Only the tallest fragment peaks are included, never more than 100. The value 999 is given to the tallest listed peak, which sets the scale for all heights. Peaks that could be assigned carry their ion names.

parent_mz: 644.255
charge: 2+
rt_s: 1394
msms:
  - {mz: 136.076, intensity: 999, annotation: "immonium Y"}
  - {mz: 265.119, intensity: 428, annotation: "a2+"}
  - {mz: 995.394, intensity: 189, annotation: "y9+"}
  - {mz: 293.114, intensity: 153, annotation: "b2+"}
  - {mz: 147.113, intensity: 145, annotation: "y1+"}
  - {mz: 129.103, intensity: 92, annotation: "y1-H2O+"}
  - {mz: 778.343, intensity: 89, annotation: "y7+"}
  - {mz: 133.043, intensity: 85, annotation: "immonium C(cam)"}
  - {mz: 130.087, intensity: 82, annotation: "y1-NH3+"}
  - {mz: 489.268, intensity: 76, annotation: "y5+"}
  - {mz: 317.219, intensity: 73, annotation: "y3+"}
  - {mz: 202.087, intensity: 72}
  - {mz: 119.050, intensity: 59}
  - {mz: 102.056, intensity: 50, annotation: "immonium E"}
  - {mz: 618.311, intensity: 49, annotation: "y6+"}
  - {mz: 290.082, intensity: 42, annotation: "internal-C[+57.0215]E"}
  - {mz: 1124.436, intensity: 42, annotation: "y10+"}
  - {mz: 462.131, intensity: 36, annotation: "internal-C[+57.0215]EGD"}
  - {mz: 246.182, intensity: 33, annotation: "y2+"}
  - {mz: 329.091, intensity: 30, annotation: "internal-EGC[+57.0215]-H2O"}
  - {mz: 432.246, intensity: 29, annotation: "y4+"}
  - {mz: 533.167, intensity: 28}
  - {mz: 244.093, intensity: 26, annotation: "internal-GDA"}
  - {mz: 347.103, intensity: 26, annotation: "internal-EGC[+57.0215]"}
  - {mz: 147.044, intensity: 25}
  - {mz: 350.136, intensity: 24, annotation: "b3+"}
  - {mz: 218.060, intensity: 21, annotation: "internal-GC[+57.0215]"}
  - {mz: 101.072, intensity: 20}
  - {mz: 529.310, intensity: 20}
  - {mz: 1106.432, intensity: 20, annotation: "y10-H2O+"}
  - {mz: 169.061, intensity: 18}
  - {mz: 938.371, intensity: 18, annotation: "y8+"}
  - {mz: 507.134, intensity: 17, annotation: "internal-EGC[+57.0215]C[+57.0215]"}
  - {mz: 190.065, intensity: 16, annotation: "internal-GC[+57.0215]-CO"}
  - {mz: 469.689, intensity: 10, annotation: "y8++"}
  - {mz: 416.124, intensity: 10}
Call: YEGC[+57.0215]C[+57.0215]EGDAVK
How sure: 99%
Alternatives: none
Modifications: carbamidomethylation on C4 and carbamidomethylation on C5
Formula: C51H78N14O21S2
Matched intensity: 92%
Protein: Afamin (AFM, F7B3I5)
Location: 266-276
Species: Equus caballus
Precursor neutral mass: 1286.495 Da
Order taken from the database: none

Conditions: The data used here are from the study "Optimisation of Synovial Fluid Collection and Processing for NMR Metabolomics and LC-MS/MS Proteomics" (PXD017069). Species of origin: Equus caballus. Hyaluronidase treatment, centrifugation and filtration; optional ProteoMiner enrichment; RapiGest, DTT/iodoacetamide, optional Lys-C then trypsin digestion; nanoLC C18 (30-90 min gradient) on Q Exactive HF, positive-mode data-dependent top-10 HCD. Conditions of this sample: material: synovial fluid; digestion: Lys-C then trypsin. enzyme=trypsin.